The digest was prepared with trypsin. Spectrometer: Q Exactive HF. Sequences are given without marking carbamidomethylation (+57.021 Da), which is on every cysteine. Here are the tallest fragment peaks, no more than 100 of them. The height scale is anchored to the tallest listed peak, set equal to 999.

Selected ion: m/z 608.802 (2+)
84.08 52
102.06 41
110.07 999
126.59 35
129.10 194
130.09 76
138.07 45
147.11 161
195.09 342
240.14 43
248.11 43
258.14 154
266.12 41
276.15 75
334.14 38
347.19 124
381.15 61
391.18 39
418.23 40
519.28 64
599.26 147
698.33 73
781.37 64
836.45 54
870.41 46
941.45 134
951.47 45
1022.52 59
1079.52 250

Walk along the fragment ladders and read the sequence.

Precursor at m/z 608.802 and 2+, hence neutral mass 1215.589 Da.

y ladder, read from the C-terminal end, beginning with water plus a proton (19.018):
y1 147.11: +128.09 = K
y2 276.15: +129.04 = E
y3 347.19: +71.04 = A
y4 418.23: +71.04 = A
y5 519.28: +101.05 = T
y ion 836.45: +317.17 = residues left unassigned
y ion 951.47: +115.02 = D
y ion 1022.52: +71.05 = A
y ion 1079.52: +57.00 = G
Interval from the last y ion to the full peptide (MH+): 137.08 = H

Start at 1.007 (a proton) and follow the b series from the N-terminus:
b2 195.09: +194.08 = a gap that could be G + H
b3 266.12: +71.03 = A
b4 381.15: +115.03 = D
b6 599.26: +218.11 = a gap that could be A + F
b7 698.33: +99.07 = V
b9 870.41: +172.08 = a gap that could be A + T
b10 941.45: +71.04 = A
Taking water and the last b ion from MH+ leaves 257.14 = a gap that could be A + W, or E + K, or R + T

Result: HGAD[218.11 Da]VTAAEK, incomplete where a mass is shown.

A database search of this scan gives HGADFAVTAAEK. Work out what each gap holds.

The gap of 218.11 is FA, calculated 218.106.
Calculated mass 1215.588 Da; observed 1215.589 Da.

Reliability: 0.99
Annotation: [(84.08, "imm. K-NH3"), (102.06, "imm. E"), (110.07, "imm. H"), (129.10, "y1-H2O+"), (130.09, "y1-NH3+"), (147.11, "y1+"), (195.09, "b2+"), (248.11, "b3-H2O+"), (258.14, "y2-H2O+"), (266.12, "b3+"), (276.15, "y2+"), (347.19, "y3+"), (381.15, "b4+"), (391.18, "b8-H2O++"), (418.23, "y4+"), (519.28, "y5+"), (599.26, "b6+"), (698.33, "b7+"), (781.37, "b8-H2O+"), (836.45, "y8+"), (870.41, "b9+"), (941.45, "b10+"), (951.47, "y9+"), (1022.52, "y10+"), (1079.52, "y11+")]